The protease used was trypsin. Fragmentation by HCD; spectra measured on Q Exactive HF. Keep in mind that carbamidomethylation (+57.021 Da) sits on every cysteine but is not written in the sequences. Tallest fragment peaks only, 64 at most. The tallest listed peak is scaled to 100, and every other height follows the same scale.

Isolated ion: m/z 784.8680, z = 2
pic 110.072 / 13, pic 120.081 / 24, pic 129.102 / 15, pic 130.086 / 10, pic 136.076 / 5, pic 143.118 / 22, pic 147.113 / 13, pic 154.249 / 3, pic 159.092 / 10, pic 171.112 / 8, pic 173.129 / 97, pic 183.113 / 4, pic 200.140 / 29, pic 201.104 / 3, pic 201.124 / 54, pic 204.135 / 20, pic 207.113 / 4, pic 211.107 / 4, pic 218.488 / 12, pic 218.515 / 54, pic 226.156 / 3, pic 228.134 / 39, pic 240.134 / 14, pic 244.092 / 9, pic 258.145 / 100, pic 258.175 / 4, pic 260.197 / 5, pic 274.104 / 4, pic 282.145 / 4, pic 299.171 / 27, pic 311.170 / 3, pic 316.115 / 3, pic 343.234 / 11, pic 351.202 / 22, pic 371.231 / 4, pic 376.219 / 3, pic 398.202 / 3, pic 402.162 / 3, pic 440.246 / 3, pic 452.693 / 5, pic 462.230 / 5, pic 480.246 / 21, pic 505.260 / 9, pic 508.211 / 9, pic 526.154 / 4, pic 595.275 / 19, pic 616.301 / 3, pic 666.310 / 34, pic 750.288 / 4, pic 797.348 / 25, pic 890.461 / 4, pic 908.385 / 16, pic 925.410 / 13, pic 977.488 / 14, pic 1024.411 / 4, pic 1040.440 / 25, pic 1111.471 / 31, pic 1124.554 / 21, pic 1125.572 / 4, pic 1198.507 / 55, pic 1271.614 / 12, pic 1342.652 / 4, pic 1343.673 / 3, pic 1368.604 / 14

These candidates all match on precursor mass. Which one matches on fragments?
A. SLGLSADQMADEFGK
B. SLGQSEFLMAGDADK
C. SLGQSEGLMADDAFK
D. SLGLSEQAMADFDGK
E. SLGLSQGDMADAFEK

Candidate A. b and y ions that find a matching peak: 15 for A, 4 for B, 8 for C, 8 for D and 7 for E.

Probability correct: 0.99
Ions assigned: 147.113 is y1; 204.135 is y2; 351.202 is y3; 480.246 is y4; 595.275 is y5; 666.310 is y6; 797.348 is y7; 925.410 is y8; 1040.440 is y9; 1111.471 is y10; 1198.507 is y11; 1368.604 is y13; 201.124 is b2; 258.145 is b3; 371.231 is b4; 129.102 is y1-H2O; 130.086 is y1-NH3; 462.230 is y4-H2O; 908.385 is y8-NH3; 183.113 is b2-H2O; 240.134 is b3-H2O; 440.246 is b5-H2O; 173.129 is a2; 343.234 is a4; 143.118 is internal LG-CO; 171.112 is internal LG; 244.092 is internal DQ; 274.104 is internal SAD; 316.115 is internal ADE; 402.162 is internal SADQ; 120.081 is immonium F
Probably co-isolated: NLAFFSTNAVEGTAK (2+, m/z 785.40): 228.134 is b2; 299.171 is b3; 376.219 is y4; 505.260 is y5; 890.461 is y9; 977.488 is y10; 1124.554 is y11